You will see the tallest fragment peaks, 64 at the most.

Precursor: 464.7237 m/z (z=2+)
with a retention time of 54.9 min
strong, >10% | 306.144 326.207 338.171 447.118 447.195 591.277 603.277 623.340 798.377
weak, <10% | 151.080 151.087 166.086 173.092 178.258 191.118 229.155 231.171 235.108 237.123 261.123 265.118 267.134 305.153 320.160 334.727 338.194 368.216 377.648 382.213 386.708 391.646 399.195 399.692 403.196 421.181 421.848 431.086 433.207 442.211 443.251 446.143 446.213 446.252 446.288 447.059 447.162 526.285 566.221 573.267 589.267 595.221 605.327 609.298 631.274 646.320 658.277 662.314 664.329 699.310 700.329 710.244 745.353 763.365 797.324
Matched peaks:
166.086  y1
267.134  y2
338.171  y3
664.329  y7
265.118  b2
591.277  b6
662.314  b7
763.365  b8
320.160  y3-H2O
646.320  y7-H2O
573.267  b6-H2O
745.353  b8-H2O
237.123  a2
Hits: {"TYPTGAATF": "99%"}
Elemental formula: C43H61N9O14 | Precursor mass error: -1.0 ppm | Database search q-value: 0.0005 | Protein: Zinc finger E-box-binding homeobox 2 (ZEB2, O60315) | Taxon: Homo sapiens | Precursor neutral mass: 927.433 Da

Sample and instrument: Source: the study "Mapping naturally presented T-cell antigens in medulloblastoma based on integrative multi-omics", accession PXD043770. The sample is from Homo sapiens. Sample conditions: material: brain tumor tissue; clinical group: medulloblastoma; extract: HLA class I immunoprecipitation (W6/32). The experiment did not involve protease digestion of the sample. The fragmentation method was CID, and the measurements were made on Orbitrap Fusion Lumos.